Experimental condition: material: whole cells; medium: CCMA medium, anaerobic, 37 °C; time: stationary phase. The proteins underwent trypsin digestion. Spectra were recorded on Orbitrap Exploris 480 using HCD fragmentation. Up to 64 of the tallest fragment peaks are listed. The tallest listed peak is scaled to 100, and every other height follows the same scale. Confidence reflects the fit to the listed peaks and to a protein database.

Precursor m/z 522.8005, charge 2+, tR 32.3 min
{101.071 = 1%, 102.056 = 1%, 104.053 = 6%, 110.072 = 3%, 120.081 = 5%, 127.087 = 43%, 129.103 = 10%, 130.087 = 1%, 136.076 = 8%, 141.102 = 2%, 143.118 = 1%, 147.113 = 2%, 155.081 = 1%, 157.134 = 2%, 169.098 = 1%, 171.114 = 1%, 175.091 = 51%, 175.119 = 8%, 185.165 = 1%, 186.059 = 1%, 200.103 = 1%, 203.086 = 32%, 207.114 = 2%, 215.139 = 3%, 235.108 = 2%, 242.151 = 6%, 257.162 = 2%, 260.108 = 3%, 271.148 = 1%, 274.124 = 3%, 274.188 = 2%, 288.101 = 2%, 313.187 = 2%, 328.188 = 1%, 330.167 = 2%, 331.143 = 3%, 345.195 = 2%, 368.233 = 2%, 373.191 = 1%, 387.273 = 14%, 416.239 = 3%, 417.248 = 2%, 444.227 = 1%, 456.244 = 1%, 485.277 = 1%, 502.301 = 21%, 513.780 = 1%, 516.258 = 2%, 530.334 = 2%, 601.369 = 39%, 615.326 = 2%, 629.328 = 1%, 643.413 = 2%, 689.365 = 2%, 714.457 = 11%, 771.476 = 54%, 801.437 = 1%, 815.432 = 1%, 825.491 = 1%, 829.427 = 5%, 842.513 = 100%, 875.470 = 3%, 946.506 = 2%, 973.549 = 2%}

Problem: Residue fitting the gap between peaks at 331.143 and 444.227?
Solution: Peak-to-peak difference 113.084; matches leucine or isoleucine (L/I), residue mass 113.084.

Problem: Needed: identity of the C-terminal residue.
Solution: R, arginine.

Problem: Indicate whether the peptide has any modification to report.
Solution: No, nothing to report.

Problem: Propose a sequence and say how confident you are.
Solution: AMAGLVDLVR [high, 99%]

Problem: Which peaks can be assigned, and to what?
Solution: 104.05 imm. M | 143.12 internal-GL-28 | 171.11 internal-GL | 175.09 a2 | 175.12 y1 | 203.09 b2 | 242.15 internal-AGL | 257.16 y2-17 | 260.11 internal-MAG | 274.12 b3 | 274.19 y2 | 328.19 internal-LVD | 331.14 b4 | 373.19 internal-MAGL | 387.27 y3 | 444.23 b5 | 485.28 y4-17 | 502.30 y4 | 601.37 y5 | 714.46 y6 | 771.48 y7 | 825.49 y8-17 | 842.51 y8 | 973.55 y9

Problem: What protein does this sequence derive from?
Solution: 1-aminocyclopropane-1-carboxylate deaminase (DVU_2646, Q728F7, Nitratidesulfovibrio vulgaris), residues 294 to 303.

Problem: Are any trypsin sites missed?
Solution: Count: 0.

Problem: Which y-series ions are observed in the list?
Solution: y1, y2, y3, y4, y5, y6, y7, y8 and y9.

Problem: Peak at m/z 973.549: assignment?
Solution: The annotation at m/z 973.549 is y9, which stands for the last 9 residues (MAGLVDLVR), charge 1+.